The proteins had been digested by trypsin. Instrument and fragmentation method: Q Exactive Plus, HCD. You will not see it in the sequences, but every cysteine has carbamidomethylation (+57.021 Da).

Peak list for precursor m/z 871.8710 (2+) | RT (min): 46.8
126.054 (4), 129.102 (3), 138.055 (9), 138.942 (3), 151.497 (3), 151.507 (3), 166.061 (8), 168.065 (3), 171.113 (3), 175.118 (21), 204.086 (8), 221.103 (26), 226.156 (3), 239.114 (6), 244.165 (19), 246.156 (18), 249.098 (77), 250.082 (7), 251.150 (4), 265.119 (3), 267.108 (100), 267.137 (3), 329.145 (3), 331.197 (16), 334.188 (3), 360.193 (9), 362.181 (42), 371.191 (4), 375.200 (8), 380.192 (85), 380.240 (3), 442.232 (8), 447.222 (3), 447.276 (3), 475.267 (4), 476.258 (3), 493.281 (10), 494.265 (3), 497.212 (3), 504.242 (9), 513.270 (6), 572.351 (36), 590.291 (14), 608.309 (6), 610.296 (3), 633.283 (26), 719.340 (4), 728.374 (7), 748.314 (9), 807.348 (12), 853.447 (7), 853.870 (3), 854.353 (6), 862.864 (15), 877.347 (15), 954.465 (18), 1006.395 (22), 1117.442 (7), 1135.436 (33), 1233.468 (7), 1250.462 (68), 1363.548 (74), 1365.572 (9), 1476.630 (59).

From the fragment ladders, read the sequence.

The neutral mass is 1741.727 Da for the 2+ precursor at m/z 871.8710.

From a start of water plus a proton (19.018), the y ions read from the C-terminal end:
y1 175.118: +156.100 = R
y2 246.156: +71.038 = A
y3 375.200: +129.044 = E
y4 504.242: +129.042 = E
y5 633.283: +129.041 = E
y6 748.314: +115.031 = D
y7 877.347: +129.033 = E
y8 1006.395: +129.048 = E
y9 1135.436: +129.041 = E
y10 1250.462: +115.026 = D
y11 1363.548: +113.086 = L/I
y12 1476.630: +113.082 = L/I
Last y ion to whole peptide (MH+): 266.10 = a gap that fits E + H (order open)

b series, N-terminal residue first, counted from a proton (1.007):
b2 267.108: +266.101 = a gap that fits E + H (order open)
b3 380.192: +113.084 = L/I
b4 493.281: +113.089 = L/I
b5 608.309: +115.028 = D

Partial sequence: {266.101}LLDEEEDEEEAR. Read L as L or I.

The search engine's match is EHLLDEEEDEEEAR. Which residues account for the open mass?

- EH: calculated 266.102, observed 266.101
The peptide's calculated mass is 1741.728 Da.

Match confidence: almost certain, 99%
Fragment ions:
m/z 267.11: b2
m/z 380.19: b3
m/z 249.10: b2-H2O
m/z 1363.55: y11
m/z 1250.46: y10
m/z 1476.63: y12
m/z 362.18: b3-H2O
m/z 1135.44: y9
m/z 633.28: y5
m/z 1006.40: y8
m/z 175.12: y1
m/z 246.16: y2
m/z 877.35: y7
m/z 862.86: precursor-H2O²⁺
m/z 590.29: b5-H2O
m/z 807.35: y13²⁺
m/z 493.28: b4
m/z 504.24: y4
m/z 748.31: y6
m/z 375.20: y3
m/z 608.31: b5
m/z 239.11: a2
m/z 251.15: internal HL
m/z 719.34: b6-H2O
m/z 475.27: b4-H2O